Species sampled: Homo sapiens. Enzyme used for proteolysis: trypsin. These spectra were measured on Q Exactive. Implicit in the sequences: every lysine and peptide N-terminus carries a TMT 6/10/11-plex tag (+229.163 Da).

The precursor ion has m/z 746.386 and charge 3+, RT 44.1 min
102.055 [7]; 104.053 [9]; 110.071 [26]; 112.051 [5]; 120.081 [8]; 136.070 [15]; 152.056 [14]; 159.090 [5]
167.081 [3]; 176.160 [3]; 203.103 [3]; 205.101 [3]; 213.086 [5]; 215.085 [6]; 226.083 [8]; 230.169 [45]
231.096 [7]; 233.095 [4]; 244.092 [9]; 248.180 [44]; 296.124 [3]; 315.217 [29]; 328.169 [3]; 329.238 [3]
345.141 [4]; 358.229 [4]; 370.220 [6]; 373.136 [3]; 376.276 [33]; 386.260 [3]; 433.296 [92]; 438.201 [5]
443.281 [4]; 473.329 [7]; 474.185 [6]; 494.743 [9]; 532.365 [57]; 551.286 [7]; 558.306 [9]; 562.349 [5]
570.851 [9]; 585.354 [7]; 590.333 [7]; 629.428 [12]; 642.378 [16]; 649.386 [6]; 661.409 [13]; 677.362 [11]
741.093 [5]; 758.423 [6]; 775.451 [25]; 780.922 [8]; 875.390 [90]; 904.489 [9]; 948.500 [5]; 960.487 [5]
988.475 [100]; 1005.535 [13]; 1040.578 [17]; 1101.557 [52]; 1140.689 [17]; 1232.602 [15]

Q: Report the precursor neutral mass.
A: 2236.136 Da; that is (m/z − 1.00728) times 3.

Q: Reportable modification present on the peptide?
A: None to report.

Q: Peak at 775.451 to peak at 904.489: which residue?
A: For a gap of 129.038, the match is glutamate (E), with residue mass 129.043.

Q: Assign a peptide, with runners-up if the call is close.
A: VNDSDDLIMTENEVGK
Estimated probability: 0.99

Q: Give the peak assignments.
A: 102.055: imm. E, 104.053: imm. M, 203.103: TE-28 internal, 205.101: MT-28 internal, 213.086: TE-18 internal, 215.085: MT-18 internal, 226.083: EN-18 internal, 230.169: whole tag, 231.096: TE internal, 233.095: MT internal, 244.092: EN internal, 329.238: b1, 345.141: TEN internal, 373.136: ENE internal, 376.276: y1, 433.296: y2, 443.281: b2, 474.185: TENE internal, 532.365: y3, 558.306: b3, 661.409: y4, 758.423: y5-17, 775.451: y5, 875.390: b6, 904.489: y6, 960.487: a7, 988.475: b7, 1005.535: y7, 1101.557: b8, 1232.602: b9

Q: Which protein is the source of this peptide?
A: Death-inducer obliterator 1 (DIDO1, Q9BTC0), residues 686 to 701.

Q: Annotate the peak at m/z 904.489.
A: The signal at m/z 904.489 is annotated y6: the last 6 residues (ENEVGK), charge 1+.